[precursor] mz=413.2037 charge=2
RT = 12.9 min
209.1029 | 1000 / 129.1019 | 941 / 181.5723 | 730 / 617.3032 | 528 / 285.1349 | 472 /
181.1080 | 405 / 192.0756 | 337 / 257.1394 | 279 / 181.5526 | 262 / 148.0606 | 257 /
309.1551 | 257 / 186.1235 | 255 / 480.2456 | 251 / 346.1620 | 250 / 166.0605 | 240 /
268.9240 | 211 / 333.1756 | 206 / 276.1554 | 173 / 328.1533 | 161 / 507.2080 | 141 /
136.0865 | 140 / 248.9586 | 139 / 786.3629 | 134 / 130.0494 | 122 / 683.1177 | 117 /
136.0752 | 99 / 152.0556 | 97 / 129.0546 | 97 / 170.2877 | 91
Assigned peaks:
y1-H2O+	130.05
y1+	148.06
a2+	181.11
int. GK	186.12
b2+	209.10
int. HF-CO	257.14
y2+	276.16
int. HF	285.13
y5++	309.16
b3-H2O+	328.15
y3+	333.18
b3+	346.16
y4+	480.25
y5+	617.30
Assignment: AHHFGKE, 0.99
PTMs: none | Theoretical neutral mass: 824.3929 Da | Error: -0.1 ppm | Intensity explained: 55% | Cleavages seen: 5 of 6 | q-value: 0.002 | From protein: Hemoglobin subunit beta (HBB, P68871) | Protein positions: 116-122 | Observed mass: 824.393 Da | Residues the ladder does not order: A1-H2

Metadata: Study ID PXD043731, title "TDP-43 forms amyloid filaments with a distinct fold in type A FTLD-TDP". The specimen is from Homo sapiens. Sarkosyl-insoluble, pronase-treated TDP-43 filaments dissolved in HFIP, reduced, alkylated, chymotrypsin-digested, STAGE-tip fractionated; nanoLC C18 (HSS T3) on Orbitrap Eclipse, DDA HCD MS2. Enzyme used for proteolysis: chymotrypsin. Peptides were fragmented with HCD and the spectra were recorded on Orbitrap Eclipse.